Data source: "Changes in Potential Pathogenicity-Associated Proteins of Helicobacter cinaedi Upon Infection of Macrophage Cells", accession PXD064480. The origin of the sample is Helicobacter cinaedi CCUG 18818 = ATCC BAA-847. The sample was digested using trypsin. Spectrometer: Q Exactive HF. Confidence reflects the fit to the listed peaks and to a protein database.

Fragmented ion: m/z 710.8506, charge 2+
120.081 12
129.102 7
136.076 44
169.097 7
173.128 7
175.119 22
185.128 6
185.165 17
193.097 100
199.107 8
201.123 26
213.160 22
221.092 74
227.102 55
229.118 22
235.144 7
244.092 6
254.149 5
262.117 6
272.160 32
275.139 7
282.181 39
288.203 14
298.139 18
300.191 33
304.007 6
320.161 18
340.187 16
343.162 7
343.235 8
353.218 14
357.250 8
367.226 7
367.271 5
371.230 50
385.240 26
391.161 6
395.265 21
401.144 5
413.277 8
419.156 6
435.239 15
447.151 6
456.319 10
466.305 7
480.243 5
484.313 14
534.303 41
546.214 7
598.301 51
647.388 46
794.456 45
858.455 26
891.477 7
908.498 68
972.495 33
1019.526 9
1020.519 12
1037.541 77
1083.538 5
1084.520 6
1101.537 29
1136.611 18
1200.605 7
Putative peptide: GYVENFLYM(+15.99)LR
How sure: almost certain
Elemental formula: C66H97N15O18S
Precursor error: +0.7 ppm
Share of listed intensity explained: 57%
Bond coverage: 8 of 10
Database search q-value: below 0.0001
Order not fixed by the main ion series: G1-Y2, F6-L7
Peak annotations:
175.119  y1
288.203  y2
435.239  y3
598.301  y4
858.455  y6
972.495  y7
1101.537  y8
1200.605  y9
221.092  b2
320.161  b3
534.303  y4-CH4SO
647.388  y5-CH4SO
794.456  y6-CH4SO
908.498  y7-CH4SO
1037.541  y8-CH4SO
1083.538  y8-H2O
1084.520  y8-NH3
1136.611  y9-CH4SO
546.214  b5-NH3
193.097  a2
343.162  internal VEN
391.161  internal ENF
120.081  imm(F)
136.076  imm(Y)